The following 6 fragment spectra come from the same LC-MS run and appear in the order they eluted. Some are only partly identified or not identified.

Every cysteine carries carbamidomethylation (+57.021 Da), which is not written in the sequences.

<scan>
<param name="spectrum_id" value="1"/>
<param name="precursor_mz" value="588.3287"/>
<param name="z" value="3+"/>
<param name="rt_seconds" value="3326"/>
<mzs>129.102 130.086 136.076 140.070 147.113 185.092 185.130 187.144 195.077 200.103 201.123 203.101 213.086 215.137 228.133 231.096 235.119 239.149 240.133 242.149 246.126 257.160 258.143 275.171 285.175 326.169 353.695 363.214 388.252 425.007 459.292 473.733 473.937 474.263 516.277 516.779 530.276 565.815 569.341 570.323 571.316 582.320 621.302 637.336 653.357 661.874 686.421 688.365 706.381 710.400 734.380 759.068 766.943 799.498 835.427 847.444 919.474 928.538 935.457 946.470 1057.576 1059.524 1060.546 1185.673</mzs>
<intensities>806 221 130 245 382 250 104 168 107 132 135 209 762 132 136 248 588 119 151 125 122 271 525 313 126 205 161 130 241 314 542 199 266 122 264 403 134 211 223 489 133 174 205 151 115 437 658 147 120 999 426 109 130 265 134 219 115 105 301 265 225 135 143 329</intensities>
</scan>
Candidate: ETLPHKEEIVQAIQK
ID confidence: 99%
Fragment assignments:
mz,ion
710.400,y(12)++
129.102,y(1)-H2O
213.086,b(2)-H2O
686.421,y(6)
235.119,internal PH
459.292,y(4)
258.143,y(2)-NH3
570.323,y(5)-NH3
661.874,y(11)++
734.380,internal PHKEEI
147.113,y(1)
1185.673,y(10)
275.171,y(2)
257.160,y(2)-H2O
473.937,y(12)+++
799.498,y(7)
946.470,b(8)-H2O
231.096,b(2)
388.252,y(3)
1057.576,y(9)
130.086,y(1)-NH3
203.101,a(2)
326.169,b(3)-H2O
473.733,b(8)-H2O++
582.320,parent-H2O+++
187.144,internal TL-CO
353.695,b(6)++
688.365,b(12)++
1060.546,b(9)-NH3
228.133,internal VQ
835.427,b(7)
530.276,b(9)-H2O++
200.103,internal QA
215.137,internal TL
363.214,internal PHK
766.943,y(13)++
242.149,internal IQ
706.381,b(6)
653.357,y(11)-NH3++
928.538,y(8)
185.130,internal AI

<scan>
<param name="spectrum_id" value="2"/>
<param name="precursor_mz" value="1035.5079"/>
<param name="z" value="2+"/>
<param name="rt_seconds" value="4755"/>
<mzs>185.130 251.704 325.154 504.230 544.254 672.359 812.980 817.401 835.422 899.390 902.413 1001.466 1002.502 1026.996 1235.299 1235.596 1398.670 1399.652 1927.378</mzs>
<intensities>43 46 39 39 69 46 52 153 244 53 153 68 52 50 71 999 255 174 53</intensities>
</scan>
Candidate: IAETEKYPHVTFFMSGGR
ID confidence: 90%
Fragment assignments:
mz,ion
1235.596,y(11)
1398.670,y(12)
835.422,b(7)
902.413,y(8)
817.401,b(7)-H2O
544.254,b(5)
1026.996,parent-NH3++
672.359,b(6)
185.130,b(2)

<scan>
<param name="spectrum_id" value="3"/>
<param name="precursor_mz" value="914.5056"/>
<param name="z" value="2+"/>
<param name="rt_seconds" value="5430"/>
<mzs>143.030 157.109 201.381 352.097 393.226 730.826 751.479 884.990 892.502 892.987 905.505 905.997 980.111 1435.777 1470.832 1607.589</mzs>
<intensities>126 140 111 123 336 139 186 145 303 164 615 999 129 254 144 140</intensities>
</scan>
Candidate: RPTLGIIPVGTTNDFAR
ID confidence: 60%
Not ruled out: none of these (confidence 40%)
Fragment assignments:
mz,ion
905.997,parent-NH3++
905.505,parent-H2O++
393.226,y(3)
1435.777,b(14)
751.479,b(7)
157.109,y(1)-H2O

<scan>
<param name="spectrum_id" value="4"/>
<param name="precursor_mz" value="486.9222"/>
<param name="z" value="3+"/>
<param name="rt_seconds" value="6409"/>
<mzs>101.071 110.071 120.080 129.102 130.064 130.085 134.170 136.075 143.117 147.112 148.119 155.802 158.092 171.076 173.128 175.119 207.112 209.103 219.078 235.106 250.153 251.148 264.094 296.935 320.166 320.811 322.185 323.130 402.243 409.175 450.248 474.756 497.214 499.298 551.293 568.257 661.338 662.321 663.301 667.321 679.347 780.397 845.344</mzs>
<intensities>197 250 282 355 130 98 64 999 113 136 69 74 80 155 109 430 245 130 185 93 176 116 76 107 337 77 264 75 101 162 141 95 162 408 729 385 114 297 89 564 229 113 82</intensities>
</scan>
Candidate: DMLHAVLQTQFR
ID confidence: 99%
Fragment assignments:
mz,ion
551.293,y(4)
667.321,b(6)
175.119,y(1)
568.257,b(5)
662.321,y(5)-NH3
120.080,imm F
322.185,y(2)
110.071,imm H
679.347,y(5)
101.071,imm Q
219.078,a(2)
497.214,b(4)
450.248,y(3)
209.103,internal HA
251.148,internal LH
661.338,y(5)-H2O
780.397,b(7)
158.092,y(1)-NH3

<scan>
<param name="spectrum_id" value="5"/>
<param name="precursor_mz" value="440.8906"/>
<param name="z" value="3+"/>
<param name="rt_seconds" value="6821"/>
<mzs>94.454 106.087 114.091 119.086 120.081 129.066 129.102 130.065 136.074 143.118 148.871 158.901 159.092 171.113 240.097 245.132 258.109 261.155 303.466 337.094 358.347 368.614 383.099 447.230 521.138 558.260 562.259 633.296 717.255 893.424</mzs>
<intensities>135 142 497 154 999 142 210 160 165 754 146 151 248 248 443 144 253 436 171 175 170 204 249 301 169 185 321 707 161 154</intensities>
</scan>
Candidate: GIEQFLADWNK
ID confidence: 99%
Fragment assignments:
mz,ion
120.081,imm F
143.118,a(2)
633.296,y(5)
240.097,internal EQ-H2O
261.155,y(2)
562.259,y(4)
447.230,y(3)
258.109,internal EQ
171.113,b(2)
159.092,imm W
129.102,y(1)-H2O
558.260,b(5)-NH3

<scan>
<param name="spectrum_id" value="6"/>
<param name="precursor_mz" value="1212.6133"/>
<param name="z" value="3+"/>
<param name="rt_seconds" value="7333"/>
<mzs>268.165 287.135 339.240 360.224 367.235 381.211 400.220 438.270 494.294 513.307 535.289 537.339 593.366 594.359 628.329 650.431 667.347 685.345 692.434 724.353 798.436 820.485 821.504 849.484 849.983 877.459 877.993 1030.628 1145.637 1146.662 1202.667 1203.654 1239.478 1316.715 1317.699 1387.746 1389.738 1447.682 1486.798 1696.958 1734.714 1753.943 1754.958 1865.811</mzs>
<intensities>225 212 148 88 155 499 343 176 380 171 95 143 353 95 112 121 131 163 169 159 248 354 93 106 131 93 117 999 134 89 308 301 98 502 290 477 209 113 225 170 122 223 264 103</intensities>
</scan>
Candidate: SAQLLDGIDEDM[+15.9949]NSYTIGPIVANGDPIGAVVIFSK
ID confidence: 99%
Fragment assignments:
mz,ion
1030.628,y(10)
1316.715,y(13)
381.211,y(3)
1387.746,y(14)
494.294,y(4)
820.485,y(8)
593.366,y(5)
400.220,b(4)
1202.667,y(12)
798.436,b(8)
1486.798,y(15)
268.165,internal IGP
287.135,b(3)
438.270,internal PIGAV
513.307,b(5)
1696.958,y(17)
692.434,y(6)
685.345,b(7)
367.235,internal GPIV
537.339,internal PIGAVV
1145.637,y(11)
667.347,b(7)-H2O
628.329,b(6)
1865.811,b(17)-NH3
360.224,internal VIF

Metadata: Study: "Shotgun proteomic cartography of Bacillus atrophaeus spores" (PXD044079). Taxonomy: Bacillus atrophaeus ATCC 9372. Experimental condition: strain: ATCC 9372; material: spores; extract: SDS-PAGE single band, trypsin digest. Proteolytic enzyme: trypsin. MS/MS acquired on Q Exactive HF.